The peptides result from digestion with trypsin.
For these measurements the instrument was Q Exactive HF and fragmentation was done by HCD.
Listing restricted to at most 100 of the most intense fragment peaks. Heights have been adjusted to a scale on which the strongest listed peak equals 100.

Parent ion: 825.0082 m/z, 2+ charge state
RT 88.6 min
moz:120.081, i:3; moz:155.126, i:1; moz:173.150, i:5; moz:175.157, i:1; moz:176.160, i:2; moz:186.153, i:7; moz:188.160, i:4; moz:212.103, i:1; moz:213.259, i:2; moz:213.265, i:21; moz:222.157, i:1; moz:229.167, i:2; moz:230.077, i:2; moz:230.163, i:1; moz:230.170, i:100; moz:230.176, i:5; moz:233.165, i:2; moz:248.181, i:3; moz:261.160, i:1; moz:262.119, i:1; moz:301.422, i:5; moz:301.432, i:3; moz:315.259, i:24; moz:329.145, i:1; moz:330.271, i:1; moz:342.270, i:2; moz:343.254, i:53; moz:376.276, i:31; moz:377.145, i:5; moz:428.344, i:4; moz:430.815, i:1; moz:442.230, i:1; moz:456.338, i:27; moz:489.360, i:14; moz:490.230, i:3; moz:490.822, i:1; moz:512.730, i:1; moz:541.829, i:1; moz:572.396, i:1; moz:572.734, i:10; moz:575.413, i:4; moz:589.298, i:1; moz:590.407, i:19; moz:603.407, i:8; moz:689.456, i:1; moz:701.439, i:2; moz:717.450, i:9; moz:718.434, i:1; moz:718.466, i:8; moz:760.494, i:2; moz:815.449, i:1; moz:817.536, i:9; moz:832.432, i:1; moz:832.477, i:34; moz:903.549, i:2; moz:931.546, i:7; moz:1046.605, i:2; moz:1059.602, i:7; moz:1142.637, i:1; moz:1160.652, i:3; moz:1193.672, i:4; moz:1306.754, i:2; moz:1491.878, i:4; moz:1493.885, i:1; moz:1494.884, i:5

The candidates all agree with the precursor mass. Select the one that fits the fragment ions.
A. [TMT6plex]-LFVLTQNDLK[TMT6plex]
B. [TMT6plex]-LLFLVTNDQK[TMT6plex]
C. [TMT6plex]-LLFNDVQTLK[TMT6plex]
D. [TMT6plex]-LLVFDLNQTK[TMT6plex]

The peptide is [TMT6plex]-LLFNDVQTLK[TMT6plex] (C). b and y ions matched to peaks: 6 for A, 7 for B, 16 for C and 5 for D.

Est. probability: 99%
Fragment assignments: 120.081 [immonium F]; 230.077 [int. ND]; 230.170 [intact tag]; 233.165 [int. LF-CO]; 261.160 [int. LF]; 262.119 [int. FN]; 315.259 [a1]; 329.145 [int. NDV]; 343.254 [b1]; 376.276 [y1]; 377.145 [int. FND]; 428.344 [a2]; 456.338 [b2]; 489.360 [y2]; 490.230 [int. LFND]; 572.396 [y3-H2O]; 575.413 [a3]; 590.407 [y3]; 603.407 [b3]; 689.456 [a4]; 701.439 [y4-NH3]; 717.450 [b4]; 718.466 [y4]; 815.449 [b5-NH3]; 817.536 [y5]; 832.477 [b5]; 903.549 [a6]; 931.546 [b6]; 1046.605 [y7]; 1059.602 [b7]; 1142.637 [b8-H2O]; 1160.652 [b8]; 1193.672 [y8]; 1306.754 [y9]